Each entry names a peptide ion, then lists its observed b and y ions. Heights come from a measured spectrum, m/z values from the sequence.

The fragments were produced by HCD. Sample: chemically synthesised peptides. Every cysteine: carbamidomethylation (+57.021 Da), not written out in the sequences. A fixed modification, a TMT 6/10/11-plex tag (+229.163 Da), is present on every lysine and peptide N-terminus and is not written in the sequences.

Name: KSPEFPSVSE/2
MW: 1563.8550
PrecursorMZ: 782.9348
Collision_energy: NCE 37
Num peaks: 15
148.060 121 y1
235.092 318 y2
334.161 45 y3
518.246 151 y5
524.316 999 b5(2+)
572.842 378 b6(2+)
587.428 287 b1
616.358 696 b7(2+)
665.314 15 y6
665.892 61 b8(2+)
674.460 182 b2
709.408 30 b9(2+)
900.555 272 b4
1047.624 182 b5
1231.709 30 b7

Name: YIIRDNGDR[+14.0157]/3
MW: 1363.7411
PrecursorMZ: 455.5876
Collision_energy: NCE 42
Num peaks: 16
189.135 999 y1
238.117 50 y4(2+)
304.162 70 y2
361.183 140 y3
373.681 20 y6(2+)
388.255 50 b4(2+)
393.234 769 b1
430.223 70 y7(2+)
445.768 90 b5(2+)
475.226 390 y4
486.765 70 y8(2+)
502.790 20 b6(2+)
506.318 629 b2
588.814 80 b8(2+)
590.253 270 y5
619.402 130 b3

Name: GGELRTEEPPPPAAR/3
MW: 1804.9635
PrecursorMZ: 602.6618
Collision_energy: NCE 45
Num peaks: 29
175.119 450 y1
207.627 10 y4(2+)
246.156 50 y2
256.153 70 y5(2+)
287.192 40 b1
304.679 70 y6(2+)
317.193 20 y3
344.213 90 b2
353.206 20 y7(2+)
371.724 100 b5(2+)
414.246 150 y4
422.248 30 b6(2+)
473.256 470 b3
486.769 330 b7(2+)
511.299 320 y5
551.291 999 b8(2+)
586.340 140 b4
599.817 440 b9(2+)
608.352 330 y6
648.343 140 b10(2+)
667.365 50 y12(2+)
696.870 40 b11(2+)
705.404 629 y7
816.433 80 b14(2+)
834.447 40 y8
963.489 40 y9
972.531 20 b7
1064.537 60 y10
1101.574 20 b8

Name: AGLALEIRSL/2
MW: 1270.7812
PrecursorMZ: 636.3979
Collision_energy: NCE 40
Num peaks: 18
132.102 60 y1
219.134 150 y2
301.207 270 b1
358.229 260 b2
375.235 360 y3
471.313 509 b3
488.319 939 y4
527.335 250 b8(2+)
542.350 949 b4
570.851 60 b9(2+)
617.362 60 y5
655.434 639 b5
730.446 80 y6
784.477 999 b6
801.483 160 y7
897.561 130 b7
914.567 120 y8
971.588 230 y9

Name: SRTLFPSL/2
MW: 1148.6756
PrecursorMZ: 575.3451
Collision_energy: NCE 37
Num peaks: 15
132.102 50 y1
219.134 200 y2
316.187 599 y3
344.221 160 b4(2+)
417.755 310 b5(2+)
463.255 70 y4
466.282 260 b6(2+)
473.303 40 b2
509.798 220 b7(2+)
574.351 40 b3
576.339 999 y5
677.387 20 y6
687.435 110 b4
833.488 20 y7
834.503 290 b5